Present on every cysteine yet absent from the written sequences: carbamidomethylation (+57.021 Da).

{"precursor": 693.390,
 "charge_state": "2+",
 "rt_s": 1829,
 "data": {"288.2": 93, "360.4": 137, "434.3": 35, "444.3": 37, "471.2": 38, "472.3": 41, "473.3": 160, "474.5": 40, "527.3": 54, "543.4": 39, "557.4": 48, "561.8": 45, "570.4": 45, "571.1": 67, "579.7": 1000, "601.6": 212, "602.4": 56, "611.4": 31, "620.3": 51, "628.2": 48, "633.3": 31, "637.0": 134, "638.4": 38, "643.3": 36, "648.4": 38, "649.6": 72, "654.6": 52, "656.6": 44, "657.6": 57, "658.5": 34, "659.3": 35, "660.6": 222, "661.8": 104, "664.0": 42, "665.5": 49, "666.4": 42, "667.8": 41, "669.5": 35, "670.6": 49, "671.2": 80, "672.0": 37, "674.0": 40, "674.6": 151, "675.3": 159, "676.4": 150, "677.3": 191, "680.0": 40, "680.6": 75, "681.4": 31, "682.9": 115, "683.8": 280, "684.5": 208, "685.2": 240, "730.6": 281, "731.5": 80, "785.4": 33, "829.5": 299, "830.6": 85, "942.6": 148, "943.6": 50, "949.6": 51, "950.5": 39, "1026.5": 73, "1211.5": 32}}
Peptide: IDSQLVEKLGQR (prob. 99%)
Modifications: none; Molecular formula: C59H104N18O20; Share of listed intensity explained: 51%; Bond coverage: 8 of 11; Protein: Transcobalamin-2 (Tcn2, O88968); Residues: 26-37
Peak assignments:
m/z 579.7: y10++
m/z 829.5: y7
m/z 730.6: y6
m/z 601.6: y5
m/z 684.5: p-H2O++
m/z 473.3: y4
m/z 942.6: y8
m/z 360.4: y3
m/z 637.0: y11++
m/z 288.2: a3
m/z 830.6: y7 isotope
m/z 731.5: y6 isotope
m/z 1026.5: b9
m/z 602.4: y5 isotope
m/z 943.6: y8 isotope
m/z 557.4: b5
m/z 656.6: b6
m/z 474.5: y4 isotope
m/z 638.4: b6-H2O
m/z 444.3: b4
m/z 785.4: b7

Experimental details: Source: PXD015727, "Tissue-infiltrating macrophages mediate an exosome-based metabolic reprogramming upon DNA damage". Sample: Mus musculus. Sample conditions: run type: fraction series; material: bone marrow-derived macrophage conditioned medium; medium: serum-free medium; time: 24 hours culture; extract: SDS-PAGE gel slices, in-gel trypsin digest. For digestion, trypsin was used. These spectra were measured on LTQ Orbitrap. The fragment scans are low resolution (about ±0.5 m/z).